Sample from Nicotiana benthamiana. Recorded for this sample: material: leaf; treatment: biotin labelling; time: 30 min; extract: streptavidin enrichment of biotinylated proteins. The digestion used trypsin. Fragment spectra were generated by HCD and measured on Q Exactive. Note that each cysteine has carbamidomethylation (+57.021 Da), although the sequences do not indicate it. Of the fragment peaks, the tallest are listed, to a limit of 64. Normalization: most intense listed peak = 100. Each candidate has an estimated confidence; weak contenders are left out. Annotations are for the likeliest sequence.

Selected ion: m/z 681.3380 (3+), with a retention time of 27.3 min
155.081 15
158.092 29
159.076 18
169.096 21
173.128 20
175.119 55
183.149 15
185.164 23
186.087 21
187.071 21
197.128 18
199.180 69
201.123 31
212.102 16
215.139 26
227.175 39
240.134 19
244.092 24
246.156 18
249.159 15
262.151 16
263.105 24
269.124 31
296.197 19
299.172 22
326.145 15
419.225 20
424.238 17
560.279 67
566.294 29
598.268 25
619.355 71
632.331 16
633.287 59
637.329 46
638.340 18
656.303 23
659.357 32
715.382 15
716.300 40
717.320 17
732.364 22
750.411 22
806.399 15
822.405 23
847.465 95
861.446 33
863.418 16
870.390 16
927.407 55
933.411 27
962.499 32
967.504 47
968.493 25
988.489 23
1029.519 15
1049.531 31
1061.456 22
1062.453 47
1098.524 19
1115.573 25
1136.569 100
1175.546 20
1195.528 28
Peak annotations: y4 (419.225), y5 +F (566.294), y6 +A (637.329), y7 +L (750.411), y8 +P (847.465), y8(2+) (424.238), y11 +PGN (1115.573), b10 (870.390), b11 +G (927.407), b14 +PGN (1195.528), b14(2+) (598.268), int(PGG) (212.102), int(PGN) (269.124), int(GPGN) (326.145)
Ranked matches:
- RSPGGM(ox)GGPGGPGNPLAFGQSK [0.90]
Elemental formula: C86H136N28O28S | Explained intensity: 23% | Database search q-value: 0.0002 | Order taken from the database: R1-G10, P12-N14, G19-K22